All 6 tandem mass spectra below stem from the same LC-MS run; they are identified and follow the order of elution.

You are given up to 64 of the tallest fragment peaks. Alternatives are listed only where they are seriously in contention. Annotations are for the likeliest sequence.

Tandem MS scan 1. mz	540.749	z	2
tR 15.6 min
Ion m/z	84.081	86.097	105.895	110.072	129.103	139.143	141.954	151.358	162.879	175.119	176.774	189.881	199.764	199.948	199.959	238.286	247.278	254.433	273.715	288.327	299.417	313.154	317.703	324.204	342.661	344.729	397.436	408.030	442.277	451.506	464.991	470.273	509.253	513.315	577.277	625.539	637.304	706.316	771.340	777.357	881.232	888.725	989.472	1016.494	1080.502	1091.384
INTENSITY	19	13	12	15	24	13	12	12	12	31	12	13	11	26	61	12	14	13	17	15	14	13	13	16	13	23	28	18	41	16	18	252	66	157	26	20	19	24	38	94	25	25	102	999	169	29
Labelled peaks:
y1+ 175.119
y5+ 577.277
y6+ 706.316
y7+ 777.357
b7-CH4SO+ 771.340
ID: M(ox)RAEEMAAR [probable, 90%]
Bonds covered: 4 of 8

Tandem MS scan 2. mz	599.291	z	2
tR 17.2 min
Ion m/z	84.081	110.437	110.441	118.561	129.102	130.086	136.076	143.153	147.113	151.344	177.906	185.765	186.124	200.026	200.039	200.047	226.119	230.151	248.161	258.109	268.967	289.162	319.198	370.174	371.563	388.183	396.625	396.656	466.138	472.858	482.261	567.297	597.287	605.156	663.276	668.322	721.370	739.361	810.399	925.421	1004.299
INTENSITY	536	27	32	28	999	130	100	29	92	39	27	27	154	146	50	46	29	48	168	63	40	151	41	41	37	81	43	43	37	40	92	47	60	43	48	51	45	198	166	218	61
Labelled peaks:
y1+ 147.113
y2+ 248.161
y3+ 319.198
y4+ 482.261
y5+ 597.287
y6+ 668.322
y7+ 739.361
y8+ 810.399
y9+ 925.421
b4+ 388.183
y1-H2O+ 129.102
y1-NH3+ 130.086
y2-H2O+ 230.151
b4-H2O+ 370.174
int(DAA) 258.109
imm. K-NH3 84.081
imm. Y 136.076
ID: SGKDAAADYATK [secure, 99%]
Bonds covered: 9 of 11

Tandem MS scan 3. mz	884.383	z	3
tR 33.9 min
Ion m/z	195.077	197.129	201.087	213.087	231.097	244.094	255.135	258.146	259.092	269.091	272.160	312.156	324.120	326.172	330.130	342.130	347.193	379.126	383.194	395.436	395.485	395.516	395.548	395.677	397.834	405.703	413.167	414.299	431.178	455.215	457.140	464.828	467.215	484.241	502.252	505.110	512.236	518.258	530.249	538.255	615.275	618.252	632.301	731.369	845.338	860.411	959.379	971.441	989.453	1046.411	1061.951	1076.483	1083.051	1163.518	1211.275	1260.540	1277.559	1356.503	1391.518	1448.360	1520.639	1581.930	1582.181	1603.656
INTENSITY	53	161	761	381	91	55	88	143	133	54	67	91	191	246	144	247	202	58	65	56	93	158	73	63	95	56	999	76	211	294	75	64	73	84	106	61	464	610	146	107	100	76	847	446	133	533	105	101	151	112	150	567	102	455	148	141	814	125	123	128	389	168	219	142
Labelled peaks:
y3+ 347.193
y5+ 518.258
y6+ 632.301
y7+ 731.369
y8+ 860.411
y9+ 989.453
y10+ 1076.483
y11+ 1163.518
y12+ 1277.559
y14+ 1520.639
b2+ 201.087
b3+ 330.130
b4+ 431.178
b5+ 530.249
y2-H2O+ 258.146
y6-NH3+ 615.275
y9-H2O+ 971.441
y12-NH3+ 1260.540
b4-H2O+ 413.167
b5-H2O+ 512.236
a5+ 502.252
int(VP) 197.129
int(ET-H2O) 213.087
int(ET) 231.097
int(NE) 244.094
int(EE) 259.092
int(PVE) 326.172
int(PVEE) 455.215
ID: AEETVPVEEM(ox)NENSSEEVNGNAEK [secure, 99%]
Bonds covered: 14 of 23

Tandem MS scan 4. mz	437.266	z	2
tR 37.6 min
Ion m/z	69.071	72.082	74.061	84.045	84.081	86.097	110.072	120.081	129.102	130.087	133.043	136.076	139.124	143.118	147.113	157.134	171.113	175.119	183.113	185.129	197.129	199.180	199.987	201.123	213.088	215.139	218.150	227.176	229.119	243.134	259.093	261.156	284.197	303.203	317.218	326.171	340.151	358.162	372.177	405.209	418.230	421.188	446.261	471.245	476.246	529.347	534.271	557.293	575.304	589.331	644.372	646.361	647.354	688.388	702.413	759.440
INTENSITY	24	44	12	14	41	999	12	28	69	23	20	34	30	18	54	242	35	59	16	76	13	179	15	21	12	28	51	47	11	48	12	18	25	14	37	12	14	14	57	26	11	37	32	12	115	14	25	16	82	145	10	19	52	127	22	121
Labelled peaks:
y1+ 147.113
y2+ 261.156
y3+ 421.188
y4+ 534.271
y5+ 647.354
b2+ 227.176
y1-H2O+ 129.102
y1-NH3+ 130.087
a2+ 199.180
imm. K-NH3 84.081
imm. L/I 86.097
imm. C(cam) 133.043
ID: LIIIC(cam)NK [probable, 95%]
Bonds covered: 5 of 6

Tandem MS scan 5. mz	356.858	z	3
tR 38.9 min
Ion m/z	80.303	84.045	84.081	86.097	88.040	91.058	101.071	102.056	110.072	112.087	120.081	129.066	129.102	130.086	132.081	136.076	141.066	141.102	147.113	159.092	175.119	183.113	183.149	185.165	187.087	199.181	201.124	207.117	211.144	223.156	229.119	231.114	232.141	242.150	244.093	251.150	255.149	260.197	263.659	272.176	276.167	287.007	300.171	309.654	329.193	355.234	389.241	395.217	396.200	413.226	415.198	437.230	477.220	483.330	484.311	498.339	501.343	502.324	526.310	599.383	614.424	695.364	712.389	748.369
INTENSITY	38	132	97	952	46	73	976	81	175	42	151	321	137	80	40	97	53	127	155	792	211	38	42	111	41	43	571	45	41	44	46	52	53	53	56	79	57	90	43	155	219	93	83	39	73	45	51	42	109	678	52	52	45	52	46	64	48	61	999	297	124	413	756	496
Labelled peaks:
y1+ 175.119
y2+ 276.167
y3+ 413.226
y3++ 207.117
y4+ 526.310
y4++ 263.659
y5+ 712.389
b2+ 129.066
b3+ 244.093
y3-H2O+ 395.217
y3-NH3+ 396.200
y5-NH3+ 695.364
a2+ 101.071
int(DL-CO) 201.124
int(LH-CO) 223.156
int(DL) 229.119
int(LH) 251.150
int(LW-CO) 272.176
int(LW) 300.171
int(DLW) 415.198
int(WLH) 437.230
imm. L/I 86.097
imm. D 88.040
imm. H 110.072
imm. R-NH3 112.087
imm. W 159.092
ID: GADLWLHTR [secure, 99%]
Bonds covered: 7 of 8

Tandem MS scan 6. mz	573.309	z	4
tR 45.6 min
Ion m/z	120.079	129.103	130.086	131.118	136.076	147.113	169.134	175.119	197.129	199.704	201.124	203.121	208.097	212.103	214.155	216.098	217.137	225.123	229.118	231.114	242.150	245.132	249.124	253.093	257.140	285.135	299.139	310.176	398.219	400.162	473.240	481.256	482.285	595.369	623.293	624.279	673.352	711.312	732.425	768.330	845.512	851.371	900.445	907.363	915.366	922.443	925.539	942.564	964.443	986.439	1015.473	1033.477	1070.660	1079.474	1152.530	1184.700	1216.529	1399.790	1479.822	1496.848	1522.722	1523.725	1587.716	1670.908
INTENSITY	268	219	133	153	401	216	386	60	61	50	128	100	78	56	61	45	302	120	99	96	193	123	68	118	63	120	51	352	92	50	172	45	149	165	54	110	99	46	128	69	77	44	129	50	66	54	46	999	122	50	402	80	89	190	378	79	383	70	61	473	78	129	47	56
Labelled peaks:
y1+ 175.119
y4+ 482.285
y5+ 595.369
y6+ 732.425
y7+ 845.512
y8+ 942.564
y9+ 1070.660
y10+ 1184.700
y12+ 1399.790
y13+ 1496.848
y15+ 1670.908
b2+ 245.132
b4+ 473.240
y8-NH3+ 925.539
y13-NH3+ 1479.822
a2+ 217.137
imm. F 120.079
ID: IMVEFSSPNTNKPLHLGHLR [secure, 99%]
Bonds covered: 13 of 19
Probable co-eluting peptide: IQLFHDSGM(ox)VTYYK, charge 3, m/z 573.28; its peaks: y1+ 147.113, b2+ 242.150, y2+ 310.176, y5+ 673.352, y8+ 964.443, y9+ 1079.474, y10+ 1216.529

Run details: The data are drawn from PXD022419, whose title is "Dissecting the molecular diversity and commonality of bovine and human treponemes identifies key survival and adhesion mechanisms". Sample details: organism: Treponema phagedenis; material: cell pellet. The protease used was trypsin. The data come from Q Exactive.